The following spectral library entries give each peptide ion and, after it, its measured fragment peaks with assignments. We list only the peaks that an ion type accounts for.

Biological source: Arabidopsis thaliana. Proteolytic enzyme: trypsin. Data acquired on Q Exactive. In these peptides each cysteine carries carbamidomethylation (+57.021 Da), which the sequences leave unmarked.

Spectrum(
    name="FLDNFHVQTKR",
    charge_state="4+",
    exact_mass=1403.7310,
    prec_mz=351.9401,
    mz=[110.071, 120.081, 175.119, 201.123, 229.117, 230.077, 233.164, 285.134, 303.211, 316.197, 384.727, 404.262, 458.260, 506.769, 514.204, 515.283, 532.319, 563.787, 564.285, 572.796, 631.388, 768.447],
    RelativeIntensity=[108, 1000, 78, 32, 22, 56, 74, 41, 21, 22, 163, 37, 83, 33, 31, 88, 114, 18, 47, 237, 140, 64],
    ion=["imm H", "imm F", "y1", "internal LD-CO", "internal LD", "internal DN", "a2", "internal FH", "y2", "y5++", "y6++", "y3", "y7++", "y8-NH3++", "internal DNFH", "y8++", "y4", "y9-H2O++", "y9-NH3++", "y9++", "y5", "y6"]
)
Estimated probability: 0.99

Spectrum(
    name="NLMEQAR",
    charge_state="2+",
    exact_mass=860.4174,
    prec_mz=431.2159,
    mz=[86.097, 87.056, 104.053, 175.119, 200.139, 228.134, 246.156, 261.090, 357.185, 359.173, 374.215, 389.149, 485.247, 503.257, 634.297],
    RelativeIntensity=[373, 75, 110, 109, 1000, 189, 48, 27, 30, 44, 156, 29, 38, 370, 613],
    ion=["imm L/I", "a1", "imm M", "y1", "a2", "b2", "y2", "internal ME", "y3-NH3", "b3", "y3", "internal MEQ", "y4-H2O", "y4", "y5"]
)
Estimated probability: 0.99

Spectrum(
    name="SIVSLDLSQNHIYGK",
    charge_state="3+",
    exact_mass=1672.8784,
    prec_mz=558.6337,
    mz=[129.102, 136.076, 173.128, 187.108, 201.123, 204.134, 282.182, 316.151, 367.198, 530.283, 587.794, 644.336, 687.852, 731.383, 737.389, 859.442, 946.475, 1059.567, 1174.586],
    RelativeIntensity=[75, 49, 1000, 178, 385, 126, 50, 160, 167, 56, 83, 78, 122, 53, 60, 53, 248, 84, 131],
    ion=["y1-H2O", "imm Y", "a2", "y2-NH3", "b2", "y2", "b3-H2O", "internal SLD", "y3", "y9++", "y10++", "y11++", "y12++", "y6", "y13++", "y7", "y8", "y9", "y10"]
)
Estimated probability: 0.99

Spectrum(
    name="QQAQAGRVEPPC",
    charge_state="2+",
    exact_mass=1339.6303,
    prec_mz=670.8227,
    mz=[101.071, 129.066, 195.113, 239.114, 240.098, 257.124, 276.101, 311.133, 328.160, 373.154, 510.227, 524.271, 661.816, 814.381, 885.423, 940.489, 950.472, 951.466, 968.489, 1013.471, 1084.518],
    RelativeIntensity=[40, 35, 26, 98, 165, 77, 365, 40, 78, 1000, 34, 77, 395, 129, 224, 46, 85, 431, 310, 98, 307],
    ion=["a1", "internal AG", "internal PP", "b2-H2O", "b2-NH3", "b2", "y2", "b3-NH3", "b3", "y3", "b5-NH3", "b10-H2O++", "precursor-H2O++", "y7", "y8", "a9", "b9-H2O", "b9-NH3", "b9", "y9", "y10"]
)
Estimated probability: 0.99